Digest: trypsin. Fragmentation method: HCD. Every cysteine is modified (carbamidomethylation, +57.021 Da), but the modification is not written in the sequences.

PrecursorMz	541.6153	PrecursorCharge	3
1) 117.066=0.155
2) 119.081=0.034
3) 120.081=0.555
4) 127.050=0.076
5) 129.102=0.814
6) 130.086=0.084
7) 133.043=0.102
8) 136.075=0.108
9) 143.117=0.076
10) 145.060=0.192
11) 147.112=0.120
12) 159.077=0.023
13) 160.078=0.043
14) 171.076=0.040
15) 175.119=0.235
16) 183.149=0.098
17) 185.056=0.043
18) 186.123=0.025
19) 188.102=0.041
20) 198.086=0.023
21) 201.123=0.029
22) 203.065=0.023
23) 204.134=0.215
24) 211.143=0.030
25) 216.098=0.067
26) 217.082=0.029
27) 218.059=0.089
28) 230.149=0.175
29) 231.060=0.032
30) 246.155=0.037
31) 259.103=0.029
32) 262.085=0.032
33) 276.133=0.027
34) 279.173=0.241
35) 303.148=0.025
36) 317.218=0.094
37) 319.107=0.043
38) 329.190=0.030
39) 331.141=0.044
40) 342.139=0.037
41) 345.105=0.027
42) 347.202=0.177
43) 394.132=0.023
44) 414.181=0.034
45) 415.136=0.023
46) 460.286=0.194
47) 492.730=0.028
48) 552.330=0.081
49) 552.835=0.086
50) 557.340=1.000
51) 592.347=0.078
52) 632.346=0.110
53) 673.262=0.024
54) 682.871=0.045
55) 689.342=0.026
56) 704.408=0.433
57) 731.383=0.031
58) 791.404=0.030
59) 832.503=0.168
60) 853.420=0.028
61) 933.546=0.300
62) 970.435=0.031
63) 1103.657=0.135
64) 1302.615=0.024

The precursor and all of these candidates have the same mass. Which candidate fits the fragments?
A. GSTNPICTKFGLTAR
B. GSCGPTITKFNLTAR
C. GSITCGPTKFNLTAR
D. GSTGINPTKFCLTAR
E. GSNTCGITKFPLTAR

It's E: GSNTCGITKFPLTAR. b and y ions matched to peaks: 7 for A, 6 for B, 6 for C, 6 for D and 16 for E.

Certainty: 99%
Fragment assignments: 117.07 = a2, 120.08 = Imm-F, 127.05 = b2-H2O, 133.04 = Imm-C(cam), 145.06 = b2, 175.12 = y1, 183.15 = PL-CO internal, 188.10 = NT-CO internal, 198.09 = NT-H2O internal, 211.14 = PL internal, 216.10 = NT internal, 218.06 = CG internal, 230.15 = TK internal, 246.16 = y2, 259.10 = b3, 262.09 = TC internal, 279.17 = y5++, 319.11 = TCG internal, 329.19 = y3-H2O, 331.14 = CGI internal, 342.14 = b4-H2O, 347.20 = y3, 460.29 = y4, 552.33 = y10++, 552.84 = y10++ isotope, 557.34 = y5, 632.35 = y11++, 673.26 = b7-NH3, 682.87 = y12++, 689.34 = b13++, 704.41 = y6, 731.38 = y13-NH3++, 832.50 = y7, 933.55 = y8, 1103.66 = y10